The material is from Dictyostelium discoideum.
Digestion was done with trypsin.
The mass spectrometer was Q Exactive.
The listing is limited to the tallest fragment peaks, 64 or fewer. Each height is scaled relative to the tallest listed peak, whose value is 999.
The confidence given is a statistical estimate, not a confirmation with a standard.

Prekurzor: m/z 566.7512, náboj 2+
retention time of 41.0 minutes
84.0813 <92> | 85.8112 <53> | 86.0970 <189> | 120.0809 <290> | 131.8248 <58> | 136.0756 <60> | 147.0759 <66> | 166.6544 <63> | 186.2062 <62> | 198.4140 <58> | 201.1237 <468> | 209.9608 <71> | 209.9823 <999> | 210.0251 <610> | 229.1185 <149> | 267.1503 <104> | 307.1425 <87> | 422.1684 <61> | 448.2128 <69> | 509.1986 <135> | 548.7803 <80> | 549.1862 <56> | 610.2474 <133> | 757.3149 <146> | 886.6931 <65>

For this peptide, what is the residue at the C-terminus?
Lysine, written K.

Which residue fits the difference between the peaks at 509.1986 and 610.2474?
It works out to 101.0488, which fits threonine (T) (residue mass 101.0477).

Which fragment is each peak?
y_2 +C(+57.02)K = 307.1425, y_3 +D = 422.1684, y_4 +S = 509.1986, y_5 +T = 610.2474, y_6 +F = 757.3149, b_2 +DI = 229.1185, a_2 = 201.1237, K-NH3 immonium = 84.0813, L/I immonium = 86.0970, F immonium = 120.0809

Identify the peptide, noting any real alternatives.
DIFFTSDC(+57.02)K - 99%

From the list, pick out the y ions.
y2, y3, y4, y5 and y6.